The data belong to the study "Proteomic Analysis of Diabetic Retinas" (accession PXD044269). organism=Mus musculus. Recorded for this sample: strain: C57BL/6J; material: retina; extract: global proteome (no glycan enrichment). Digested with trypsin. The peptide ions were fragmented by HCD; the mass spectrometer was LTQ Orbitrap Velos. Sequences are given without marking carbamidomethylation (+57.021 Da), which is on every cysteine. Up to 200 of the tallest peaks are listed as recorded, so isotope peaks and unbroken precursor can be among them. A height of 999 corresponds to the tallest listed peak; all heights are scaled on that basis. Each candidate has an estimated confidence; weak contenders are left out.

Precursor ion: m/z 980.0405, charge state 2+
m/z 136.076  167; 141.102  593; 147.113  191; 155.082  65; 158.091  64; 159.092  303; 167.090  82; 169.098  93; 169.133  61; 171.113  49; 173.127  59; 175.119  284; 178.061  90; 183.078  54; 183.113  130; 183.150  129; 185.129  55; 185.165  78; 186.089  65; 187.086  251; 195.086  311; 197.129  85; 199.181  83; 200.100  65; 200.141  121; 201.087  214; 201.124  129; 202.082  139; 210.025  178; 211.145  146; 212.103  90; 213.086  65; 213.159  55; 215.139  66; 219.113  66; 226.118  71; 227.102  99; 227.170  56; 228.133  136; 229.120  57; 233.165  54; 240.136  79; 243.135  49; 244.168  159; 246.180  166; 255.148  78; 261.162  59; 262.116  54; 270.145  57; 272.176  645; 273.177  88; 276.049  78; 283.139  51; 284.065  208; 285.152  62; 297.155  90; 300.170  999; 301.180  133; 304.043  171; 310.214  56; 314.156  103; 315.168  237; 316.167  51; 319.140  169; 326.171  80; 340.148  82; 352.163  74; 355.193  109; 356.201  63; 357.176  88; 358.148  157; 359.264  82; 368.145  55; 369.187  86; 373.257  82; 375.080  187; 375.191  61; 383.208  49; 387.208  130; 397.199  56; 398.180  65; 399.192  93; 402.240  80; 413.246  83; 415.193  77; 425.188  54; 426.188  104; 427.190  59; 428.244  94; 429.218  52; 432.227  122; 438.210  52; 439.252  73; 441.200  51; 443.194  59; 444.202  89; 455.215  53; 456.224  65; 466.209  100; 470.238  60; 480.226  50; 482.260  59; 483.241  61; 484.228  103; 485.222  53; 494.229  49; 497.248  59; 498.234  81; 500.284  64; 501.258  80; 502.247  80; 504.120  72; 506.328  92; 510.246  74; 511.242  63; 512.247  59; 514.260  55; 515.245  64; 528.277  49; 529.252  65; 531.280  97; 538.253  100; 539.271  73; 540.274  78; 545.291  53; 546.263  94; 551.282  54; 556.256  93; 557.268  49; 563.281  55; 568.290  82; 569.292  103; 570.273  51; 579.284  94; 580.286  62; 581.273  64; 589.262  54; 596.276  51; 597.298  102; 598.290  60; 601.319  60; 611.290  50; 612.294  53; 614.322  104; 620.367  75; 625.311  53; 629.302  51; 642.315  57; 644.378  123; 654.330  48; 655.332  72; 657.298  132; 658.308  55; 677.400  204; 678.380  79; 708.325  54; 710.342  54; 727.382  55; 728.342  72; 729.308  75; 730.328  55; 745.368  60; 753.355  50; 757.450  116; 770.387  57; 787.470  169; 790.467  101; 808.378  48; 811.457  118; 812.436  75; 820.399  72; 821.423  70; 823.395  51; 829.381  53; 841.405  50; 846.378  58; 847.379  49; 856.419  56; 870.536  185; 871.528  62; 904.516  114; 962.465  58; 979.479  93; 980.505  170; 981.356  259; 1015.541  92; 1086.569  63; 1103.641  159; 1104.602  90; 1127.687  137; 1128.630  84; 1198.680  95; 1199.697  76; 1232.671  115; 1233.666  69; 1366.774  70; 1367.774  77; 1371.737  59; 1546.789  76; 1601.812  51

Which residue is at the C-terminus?
Lysine (K).

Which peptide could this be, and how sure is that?
LWISNLEAQNLGNFIVK - 0.99

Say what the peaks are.
ion	m/z
y1	147.11
imm(W)	159.09
y2	246.18
a2	272.18
a2 13C	273.18
NLG internal	285.15
b2	300.17
GNF internal	319.14
NLE internal	357.18
y3	359.26
b3	413.25
b4	500.28
y4	506.33
b5-NH3	597.30
b5	614.32
y5	620.37
y6	677.40
y7	790.47
y8	904.52
y9-NH3	1015.54
y10-NH3	1086.57
y10	1103.64
y11	1232.67
y11 13C	1233.67
y14	1546.79

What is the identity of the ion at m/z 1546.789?
m/z 1546.789 represents y14, namely the last 14 residues (SNLEAQNLGNFIVK), charge 1+.